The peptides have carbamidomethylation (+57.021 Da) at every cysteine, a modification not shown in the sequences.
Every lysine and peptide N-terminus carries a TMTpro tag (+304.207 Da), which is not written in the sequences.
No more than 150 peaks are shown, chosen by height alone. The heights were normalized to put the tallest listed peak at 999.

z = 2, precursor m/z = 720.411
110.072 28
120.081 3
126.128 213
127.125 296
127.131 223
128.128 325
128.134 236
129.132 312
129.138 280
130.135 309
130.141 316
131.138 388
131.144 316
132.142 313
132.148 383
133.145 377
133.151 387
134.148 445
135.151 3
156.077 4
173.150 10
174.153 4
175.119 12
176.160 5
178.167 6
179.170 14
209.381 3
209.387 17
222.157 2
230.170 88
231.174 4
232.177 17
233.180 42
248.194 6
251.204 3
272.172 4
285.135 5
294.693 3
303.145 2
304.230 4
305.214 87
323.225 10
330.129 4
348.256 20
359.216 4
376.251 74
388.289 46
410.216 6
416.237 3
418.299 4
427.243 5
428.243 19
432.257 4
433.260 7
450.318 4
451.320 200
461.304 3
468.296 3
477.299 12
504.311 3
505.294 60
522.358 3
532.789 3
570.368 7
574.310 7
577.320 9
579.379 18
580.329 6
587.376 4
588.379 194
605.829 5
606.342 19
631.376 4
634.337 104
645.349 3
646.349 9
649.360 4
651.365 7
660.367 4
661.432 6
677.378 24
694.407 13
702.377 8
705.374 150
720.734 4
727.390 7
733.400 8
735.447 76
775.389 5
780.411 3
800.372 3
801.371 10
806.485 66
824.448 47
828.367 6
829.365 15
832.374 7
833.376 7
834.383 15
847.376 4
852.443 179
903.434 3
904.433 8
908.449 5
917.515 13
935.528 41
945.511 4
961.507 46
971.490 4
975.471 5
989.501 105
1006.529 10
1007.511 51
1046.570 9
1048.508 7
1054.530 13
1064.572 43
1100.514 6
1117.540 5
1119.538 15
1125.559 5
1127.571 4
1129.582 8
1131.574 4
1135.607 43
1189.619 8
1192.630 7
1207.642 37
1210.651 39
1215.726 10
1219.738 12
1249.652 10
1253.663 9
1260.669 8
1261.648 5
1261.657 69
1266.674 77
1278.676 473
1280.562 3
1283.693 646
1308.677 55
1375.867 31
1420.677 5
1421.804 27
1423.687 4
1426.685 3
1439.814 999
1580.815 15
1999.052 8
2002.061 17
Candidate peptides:
- AEEAFHK | confident
Formula: C53[13C]14H104N12[15N]4O18
Explained intensity: 77%
Backbone bonds with an ion: 6 of 6
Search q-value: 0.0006
Protein: Glucosidase 2 subunit beta (PRKCSH, A0A9F2MX64)
Location: 217-223
Measured neutral mass: 1438.807 Da
Order not fixed by the main ion series: none
Ion assignments:
  451.320 y1+
  588.379 y2+
  735.447 y3+
  806.485 y4+
  935.528 y5+
  1064.572 y6+
  532.789 y6++
  376.251 b1+
  505.294 b2+
  634.337 b3+
  705.374 b4+
  852.443 b5+
  989.501 b6+
  570.368 y2-H2O+
  917.515 y5-H2O+
  971.490 b6-H2O+
  348.256 a1+
  477.299 a2+
  606.342 a3+
  677.378 a4+
  824.448 a5+
  961.507 a6+
  1439.814 precursor+
  330.129 internal EEA
  110.072 Imm-H
  120.081 Imm-F
  305.214 intact tag
  126.128 reporter
  127.125 reporter
  127.131 reporter
  128.128 reporter
  128.134 reporter
  129.132 reporter
  129.138 reporter
  130.135 reporter
  130.141 reporter
  131.138 reporter
  131.144 reporter
  132.142 reporter
  132.148 reporter
  133.145 reporter
  133.151 reporter
  134.148 reporter
  135.151 reporter

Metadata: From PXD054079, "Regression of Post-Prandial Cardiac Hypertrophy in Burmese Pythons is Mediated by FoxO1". The sample material stems from Python bivittatus. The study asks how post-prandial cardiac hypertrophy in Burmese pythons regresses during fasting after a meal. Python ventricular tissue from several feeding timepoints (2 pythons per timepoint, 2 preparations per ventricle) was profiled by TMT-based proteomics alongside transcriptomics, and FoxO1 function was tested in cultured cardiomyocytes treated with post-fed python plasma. Sample details: material: heart ventricle tissue; mixed: pooled feeding timepoints (TMT multiplex). The protein sample was treated with trypsin for digestion. The mass spectrometer was Q Exactive HF-X. Peaks come from MaxQuant's processed lists, in which most multiply charged fragments are given as 1+.